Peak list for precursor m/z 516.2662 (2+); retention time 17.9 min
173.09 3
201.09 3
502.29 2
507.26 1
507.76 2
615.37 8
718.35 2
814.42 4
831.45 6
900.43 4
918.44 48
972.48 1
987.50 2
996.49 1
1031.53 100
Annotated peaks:
a2: 173.09
b2: 201.09
precursor-H2O++: 507.26
precursor-NH3++: 507.76
y5: 615.37
y7-NH3: 814.42
y7: 831.45
b8: 900.43
precursor: 1031.53
Best candidate: AETDRGNRL
Confidence in the match: 0.90
Theoretical neutral mass: 1030.5156 Da; Precursor mass error: +2.2 ppm; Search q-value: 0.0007; Protein's organism: Homo sapiens; Neutral mass: 1030.518 Da; Order taken from the database: A1-E2, T3-D4, R5-R8

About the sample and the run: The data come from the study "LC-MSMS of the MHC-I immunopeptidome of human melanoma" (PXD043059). Source organism: Homo sapiens. Recorded for this sample: extract: MHC class I immunoprecipitated peptides. Proteolytic digestion was not part of the sample preparation. The instrument used was orbitrap.